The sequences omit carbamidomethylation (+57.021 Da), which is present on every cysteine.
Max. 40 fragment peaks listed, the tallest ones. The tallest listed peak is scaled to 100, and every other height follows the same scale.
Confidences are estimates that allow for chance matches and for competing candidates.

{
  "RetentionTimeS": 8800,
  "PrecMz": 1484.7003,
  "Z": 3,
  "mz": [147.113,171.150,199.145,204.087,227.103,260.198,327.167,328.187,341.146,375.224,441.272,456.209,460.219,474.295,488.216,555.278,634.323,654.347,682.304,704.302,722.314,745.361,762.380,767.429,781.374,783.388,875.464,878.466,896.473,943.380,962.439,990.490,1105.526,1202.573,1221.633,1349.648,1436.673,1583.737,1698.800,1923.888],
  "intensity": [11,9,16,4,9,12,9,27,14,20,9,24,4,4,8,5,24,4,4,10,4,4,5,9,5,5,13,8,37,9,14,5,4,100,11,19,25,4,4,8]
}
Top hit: VVELPTEEPEVGSTCLASGWGSIEPENFSFPDDLQCVDLK with an M+1 precursor (confidence 90%)
Chemical formula: C195H296N46O69S2
Monoisotopic mass: 4450.0509 Da
Bonds covered: 17 of 39
Protein: Kallikrein-1 (KLK1, P06870)
Neutral mass: 4451.079 Da (M+1 peak)
Peak identities:
m/z 147.113: y1+
m/z 171.150: a2+
m/z 199.145: b2+
m/z 227.103: internal EP
m/z 260.198: y2+
m/z 328.187: b3+
m/z 341.146: internal PEN
m/z 375.224: y3+
m/z 441.272: b4+
m/z 474.295: y4+
m/z 488.216: internal PENF
m/z 634.323: y5+
m/z 722.314: internal PENFSF
m/z 745.361: y6-NH3+
m/z 762.380: y6+
m/z 875.464: y7+
m/z 962.439: y16++
m/z 990.490: y8+
m/z 1105.526: y9+
m/z 1202.573: y10+
m/z 1349.648: y11+
m/z 1436.673: y12+
m/z 1583.737: y13+
m/z 1923.888: y16+

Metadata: The sample was taken from Homo sapiens. Sample conditions: material: stimulated saliva; extract: LysC and trypsin digest; method: nano-LC C18 reversed phase, Q Exactive HF, top12 DDA HCD. enzyme=trypsin. These are HCD spectra.